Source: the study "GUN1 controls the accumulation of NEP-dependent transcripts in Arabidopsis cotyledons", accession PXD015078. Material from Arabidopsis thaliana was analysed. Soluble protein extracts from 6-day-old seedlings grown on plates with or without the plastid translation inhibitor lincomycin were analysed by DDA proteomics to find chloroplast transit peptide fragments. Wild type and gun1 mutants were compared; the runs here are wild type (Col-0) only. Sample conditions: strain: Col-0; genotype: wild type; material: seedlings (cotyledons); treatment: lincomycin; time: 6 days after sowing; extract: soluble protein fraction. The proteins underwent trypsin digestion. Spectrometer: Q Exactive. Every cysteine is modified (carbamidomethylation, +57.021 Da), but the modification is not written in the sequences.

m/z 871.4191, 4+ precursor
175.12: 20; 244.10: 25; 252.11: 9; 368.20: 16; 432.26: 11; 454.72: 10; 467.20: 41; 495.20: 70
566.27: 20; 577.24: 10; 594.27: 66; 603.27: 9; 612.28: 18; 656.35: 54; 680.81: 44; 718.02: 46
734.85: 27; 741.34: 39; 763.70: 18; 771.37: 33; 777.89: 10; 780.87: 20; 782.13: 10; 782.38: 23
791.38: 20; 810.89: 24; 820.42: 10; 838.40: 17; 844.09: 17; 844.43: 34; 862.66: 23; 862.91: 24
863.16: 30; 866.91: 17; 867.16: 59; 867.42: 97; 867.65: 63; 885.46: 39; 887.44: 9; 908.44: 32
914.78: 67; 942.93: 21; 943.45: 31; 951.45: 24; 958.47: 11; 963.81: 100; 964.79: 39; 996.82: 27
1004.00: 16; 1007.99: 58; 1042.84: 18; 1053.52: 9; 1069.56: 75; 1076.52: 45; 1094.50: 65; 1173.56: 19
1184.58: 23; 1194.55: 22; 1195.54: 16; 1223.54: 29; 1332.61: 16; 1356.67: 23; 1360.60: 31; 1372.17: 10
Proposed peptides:
#1 NENHVFPDAIGHHIQNVTVHEGEHDSHGSIR (99%)
Mods: none
Molecular formula: C148H220N50O49
Ions assigned:
175.12  y1
432.26  y4
656.35  y6
771.37  y7
908.44  y8
454.72  y8^2
1094.50  y10
1223.54  y11
612.28  y11^2
1360.60  y12
680.81  y12^2
780.87  y14^2
951.45  y17^2
1007.99  y18^2
1076.52  y19^2
718.02  y19^3
763.70  y20^3
1173.56  y21^2
844.09  y23^3
914.78  y25^3
963.81  y26^3
996.82  y27^3
782.13  y28^4
244.10  b2
495.20  b4
594.27  b5
741.34  b6
1194.55  b11
734.85  b13^2
791.38  b14^2
603.27  y11-18^2
942.93  y17-17^2
577.24  b5-17
782.38  b14-18^2
1004.00  b18-17^2
1053.52  b19-17^2
467.20  a4
566.27  a5
866.91  precursor-18^4
867.16  precursor-17^4
252.11  internal NH
867.42  precursor-17^4+i